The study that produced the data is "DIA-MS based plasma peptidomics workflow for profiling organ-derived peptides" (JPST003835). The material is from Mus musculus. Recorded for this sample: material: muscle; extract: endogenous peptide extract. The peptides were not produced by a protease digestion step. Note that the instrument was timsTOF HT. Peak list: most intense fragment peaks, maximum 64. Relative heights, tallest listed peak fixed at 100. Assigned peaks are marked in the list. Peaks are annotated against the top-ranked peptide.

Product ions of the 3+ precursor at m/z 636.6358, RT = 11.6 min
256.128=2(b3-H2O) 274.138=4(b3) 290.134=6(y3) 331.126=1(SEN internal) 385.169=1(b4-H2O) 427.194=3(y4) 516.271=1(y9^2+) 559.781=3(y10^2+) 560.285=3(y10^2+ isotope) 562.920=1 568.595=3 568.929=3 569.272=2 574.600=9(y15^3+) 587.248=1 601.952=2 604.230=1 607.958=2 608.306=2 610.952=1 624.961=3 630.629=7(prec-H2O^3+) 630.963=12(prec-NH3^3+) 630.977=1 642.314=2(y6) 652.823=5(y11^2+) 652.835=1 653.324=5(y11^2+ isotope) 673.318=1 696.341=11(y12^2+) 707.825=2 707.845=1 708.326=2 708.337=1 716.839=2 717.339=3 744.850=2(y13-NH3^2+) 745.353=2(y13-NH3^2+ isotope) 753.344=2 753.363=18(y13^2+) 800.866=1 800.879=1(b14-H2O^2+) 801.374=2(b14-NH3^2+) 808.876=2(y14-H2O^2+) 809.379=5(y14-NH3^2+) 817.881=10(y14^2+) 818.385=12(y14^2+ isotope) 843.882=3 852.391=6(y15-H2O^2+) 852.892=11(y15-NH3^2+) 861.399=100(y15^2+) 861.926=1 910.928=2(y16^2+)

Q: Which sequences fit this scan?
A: SVSENSWSNFKSKHPSS
Confidence: 99%